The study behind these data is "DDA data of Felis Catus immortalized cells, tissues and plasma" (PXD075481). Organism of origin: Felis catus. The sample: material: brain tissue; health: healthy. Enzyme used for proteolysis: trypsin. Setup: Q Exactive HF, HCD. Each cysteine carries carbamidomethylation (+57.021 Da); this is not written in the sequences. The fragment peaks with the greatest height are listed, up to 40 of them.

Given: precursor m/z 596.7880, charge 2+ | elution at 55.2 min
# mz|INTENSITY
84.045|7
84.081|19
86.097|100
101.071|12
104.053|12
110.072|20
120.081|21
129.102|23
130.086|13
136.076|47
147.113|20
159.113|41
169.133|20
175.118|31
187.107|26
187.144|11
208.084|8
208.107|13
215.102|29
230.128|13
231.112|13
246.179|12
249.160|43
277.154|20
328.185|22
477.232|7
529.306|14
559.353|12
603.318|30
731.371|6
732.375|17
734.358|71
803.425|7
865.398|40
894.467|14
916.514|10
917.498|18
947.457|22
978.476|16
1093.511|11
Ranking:
#1 VDLMMNVNTR 99%
Calculated mass: 1191.5740 Da | Mass error: -10.5 ppm | Cleavages seen: 6 of 9 | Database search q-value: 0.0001 | Protein: Hydroxysteroid dehydrogenase-like protein 2 (HSDL2, A0ABI7WWQ2) | Residues: 120-129 | Species: Felis catus | Precursor neutral mass: 1191.561 Da
Ion assignments: 175.118 y_1 +R, 603.318 y_5, 734.358 y_6 +M, 865.398 y_7 +M, 978.476 y_8 +L, 1093.511 y_9 +D, 215.102 b_2 +VD, 328.185 b_3 +L, 187.107 a_2, 86.097 immonium L/I, 104.053 immonium M